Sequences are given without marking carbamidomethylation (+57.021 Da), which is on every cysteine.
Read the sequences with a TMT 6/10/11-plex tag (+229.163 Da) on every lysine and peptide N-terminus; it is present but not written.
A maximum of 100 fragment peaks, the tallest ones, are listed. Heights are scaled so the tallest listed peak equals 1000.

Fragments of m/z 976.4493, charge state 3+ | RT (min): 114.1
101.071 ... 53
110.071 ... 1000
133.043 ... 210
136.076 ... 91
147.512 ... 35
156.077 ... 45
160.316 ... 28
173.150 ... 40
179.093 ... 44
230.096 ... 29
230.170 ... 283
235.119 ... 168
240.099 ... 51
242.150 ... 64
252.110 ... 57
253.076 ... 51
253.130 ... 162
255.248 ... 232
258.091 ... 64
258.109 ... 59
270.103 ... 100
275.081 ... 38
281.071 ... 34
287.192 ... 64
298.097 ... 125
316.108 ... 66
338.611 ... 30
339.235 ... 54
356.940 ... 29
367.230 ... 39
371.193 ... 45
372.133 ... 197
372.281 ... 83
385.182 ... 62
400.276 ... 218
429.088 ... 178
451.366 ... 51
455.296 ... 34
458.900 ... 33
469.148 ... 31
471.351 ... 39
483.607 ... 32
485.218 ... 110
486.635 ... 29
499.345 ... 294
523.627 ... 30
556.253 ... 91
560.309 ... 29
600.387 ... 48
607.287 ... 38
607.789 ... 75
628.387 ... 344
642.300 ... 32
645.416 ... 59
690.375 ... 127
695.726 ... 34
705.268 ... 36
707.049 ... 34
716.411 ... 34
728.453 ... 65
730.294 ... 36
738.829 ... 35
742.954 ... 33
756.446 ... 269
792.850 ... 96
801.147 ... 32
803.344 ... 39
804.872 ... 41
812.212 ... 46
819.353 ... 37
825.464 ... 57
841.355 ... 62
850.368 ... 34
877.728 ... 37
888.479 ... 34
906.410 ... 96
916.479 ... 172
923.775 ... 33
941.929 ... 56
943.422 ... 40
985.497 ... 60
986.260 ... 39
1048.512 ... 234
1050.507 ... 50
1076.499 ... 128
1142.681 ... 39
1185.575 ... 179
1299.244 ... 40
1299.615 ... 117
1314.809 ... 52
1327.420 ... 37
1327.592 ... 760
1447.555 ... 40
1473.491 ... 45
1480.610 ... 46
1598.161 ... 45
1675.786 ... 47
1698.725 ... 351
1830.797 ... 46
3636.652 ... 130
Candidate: GIVEQCCHNPCNIAVLQEYCHP, secure
Modifications: only the fixed ones
Formula: C120[13C]4H192N35[15N]O38S4
Calculated monoisotopic mass: 2926.3186 Da
Precursor mass error: +2.6 ppm
Cleavages seen: 14 of 21
Observed mass: 2926.326 Da
Marked peaks:
101.07,imm(Q)
110.07,imm(H)
133.04,imm(C(cam))
136.08,imm(Y)
230.10,internal-PC-CO
230.17,whole tag
235.12,y2-H2O
240.10,internal-EQ-H2O
242.15,internal-LQ
252.11,internal-HN
253.13,y2
258.09,internal-PC
258.11,internal-EQ
270.10,internal-CH-CO
275.08,internal-CN
287.19,b1
298.10,internal-CH
371.19,internal-LQE
372.13,internal-NPC
372.28,a2
400.28,b2
471.35,a3
485.22,internal-PCNI
499.35,b3
556.25,internal-PCNIA
607.29,b8 2+
628.39,b4
705.27,y5
728.45,a5
756.45,b5
792.85,b11 2+
841.36,b12-NH3 2+
888.48,a6
906.41,b13 2+
916.48,b6
941.93,b14 2+
1048.51,a7
1076.50,b7
1698.73,b12

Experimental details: The origin of the sample is Cyprinodon variegatus. The study asks how the synthetic estrogen ethinyl estradiol changes the liver proteome of adult male sheepshead minnow. Fish were exposed to 100 ng/L ethinyl estradiol or a DMSO solvent control for 7 days. Five pools per treatment, each of three fish, were labelled in one TMT10-plex set and split into 8 fractions. Conditions of this sample: run type: fraction series; material: liver; sex: male; TMT mix: 5 ethinyl estradiol 100 ng/L pools and 5 solvent control (DMSO) pools; time: 7 days exposure. Protein digestion was performed with trypsin. Instrument | LTQ Orbitrap Elite.